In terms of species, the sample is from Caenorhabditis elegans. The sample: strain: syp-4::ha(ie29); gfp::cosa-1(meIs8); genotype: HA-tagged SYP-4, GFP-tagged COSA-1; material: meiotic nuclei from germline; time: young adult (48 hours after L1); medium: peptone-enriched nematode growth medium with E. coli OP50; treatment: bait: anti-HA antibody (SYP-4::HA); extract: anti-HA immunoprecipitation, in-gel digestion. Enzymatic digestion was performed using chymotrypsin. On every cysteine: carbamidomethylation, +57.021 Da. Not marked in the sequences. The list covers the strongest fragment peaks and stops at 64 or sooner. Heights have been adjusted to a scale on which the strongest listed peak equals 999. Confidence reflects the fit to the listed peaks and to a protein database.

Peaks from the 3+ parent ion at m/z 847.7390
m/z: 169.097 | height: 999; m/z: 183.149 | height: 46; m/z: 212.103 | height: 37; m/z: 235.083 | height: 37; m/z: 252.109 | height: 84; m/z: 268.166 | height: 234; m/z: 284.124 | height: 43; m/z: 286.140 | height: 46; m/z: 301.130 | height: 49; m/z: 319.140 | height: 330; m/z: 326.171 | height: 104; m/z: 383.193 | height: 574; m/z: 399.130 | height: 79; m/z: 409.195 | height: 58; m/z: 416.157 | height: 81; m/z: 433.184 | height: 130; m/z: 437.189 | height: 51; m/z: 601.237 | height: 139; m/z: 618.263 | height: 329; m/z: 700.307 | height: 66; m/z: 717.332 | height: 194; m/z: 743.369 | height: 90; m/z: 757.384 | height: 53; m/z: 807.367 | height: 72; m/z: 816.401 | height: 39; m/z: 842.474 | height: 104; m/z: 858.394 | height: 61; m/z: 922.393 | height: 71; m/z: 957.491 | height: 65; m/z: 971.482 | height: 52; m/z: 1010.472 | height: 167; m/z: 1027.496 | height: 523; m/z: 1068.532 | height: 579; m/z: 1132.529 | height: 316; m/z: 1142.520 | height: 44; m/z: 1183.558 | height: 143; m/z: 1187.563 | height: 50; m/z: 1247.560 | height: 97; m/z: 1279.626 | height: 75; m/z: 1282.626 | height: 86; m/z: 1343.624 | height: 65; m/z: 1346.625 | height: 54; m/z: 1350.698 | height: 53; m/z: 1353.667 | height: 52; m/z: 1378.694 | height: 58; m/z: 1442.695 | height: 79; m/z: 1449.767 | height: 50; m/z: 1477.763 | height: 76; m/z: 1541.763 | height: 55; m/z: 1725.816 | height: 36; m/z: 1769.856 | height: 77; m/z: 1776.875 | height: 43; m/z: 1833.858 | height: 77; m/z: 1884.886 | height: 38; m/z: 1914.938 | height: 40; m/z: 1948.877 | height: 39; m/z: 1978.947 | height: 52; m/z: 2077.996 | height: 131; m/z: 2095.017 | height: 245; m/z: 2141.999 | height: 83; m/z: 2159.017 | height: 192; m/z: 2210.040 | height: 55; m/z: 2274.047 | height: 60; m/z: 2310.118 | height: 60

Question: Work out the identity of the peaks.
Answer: b2 = 169.097, PN internal = 212.103, NH internal = 252.109, b3 = 268.166, AVD internal = 286.140, y2-H2O = 301.130, y2 = 319.140, DPL internal = 326.171, b4 = 383.193, y3-NH3 = 416.157, y3 = 433.184, GQNH internal = 437.189, y5-NH3 = 601.237, y5 = 618.263, y6-NH3 = 700.307, y6 = 717.332, y7 = 816.401, y9-NH3 = 1010.472, y9 = 1027.496, y10 = 1142.520, b16 = 1725.816, y16-CH4SO = 1769.856, y16 = 1833.858, y17-CH4SO = 1884.886, y17 = 1948.877, y19-CH4SO = 2095.017, y19-NH3 = 2141.999, y19 = 2159.017, y20-CH4SO = 2210.040, y20 = 2274.047

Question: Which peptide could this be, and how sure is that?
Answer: PAVDPLDSTSRIM(+15.99)DPNVVGQNHY
Conf.: 99%

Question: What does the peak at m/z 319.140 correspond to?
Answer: The signal at m/z 319.140 corresponds to y2, namely the last 2 residues (HY), charge 1+.